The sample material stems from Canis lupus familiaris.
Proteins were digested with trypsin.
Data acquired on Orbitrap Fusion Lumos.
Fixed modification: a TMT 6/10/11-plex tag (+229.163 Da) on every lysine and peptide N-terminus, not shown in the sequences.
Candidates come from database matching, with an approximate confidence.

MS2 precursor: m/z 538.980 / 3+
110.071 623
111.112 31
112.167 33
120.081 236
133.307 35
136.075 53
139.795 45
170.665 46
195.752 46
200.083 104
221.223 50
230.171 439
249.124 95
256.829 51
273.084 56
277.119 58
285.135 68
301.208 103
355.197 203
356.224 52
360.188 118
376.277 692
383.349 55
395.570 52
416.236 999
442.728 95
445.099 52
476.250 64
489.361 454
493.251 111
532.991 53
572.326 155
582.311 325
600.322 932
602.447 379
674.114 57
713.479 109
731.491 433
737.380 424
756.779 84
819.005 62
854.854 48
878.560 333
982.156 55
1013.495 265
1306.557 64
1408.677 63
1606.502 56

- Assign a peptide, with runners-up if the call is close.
  ADPSHFELLK
Confidence in the match: 99%

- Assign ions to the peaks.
  immonium H 110.07, immonium F 120.08, whole tag 230.17, FE-CO internal 249.12, FE internal 277.12, HF internal 285.14, b1 301.21, b5-H2O(2+) 360.19, y1 376.28, b2 416.24, b6(2+) 442.73, y2 489.36, a4 572.33, b4-H2O 582.31, b4 600.32, y3 602.45, y4-H2O 713.48, y4 731.49, b5 737.38, y5 878.56, b7 1013.50

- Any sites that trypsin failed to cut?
  The peptide contains none.

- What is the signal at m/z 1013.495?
  The m/z 1013.495 peak is b7, meaning the first 7 residues (ADPSHFE), charge 1+.

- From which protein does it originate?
  non-specific serine/threonine protein kinase (RPS6KA1, A0A8C0Q645), residues 198 to 207.

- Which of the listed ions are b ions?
  b1, b2, b4, b5, b6 and b7.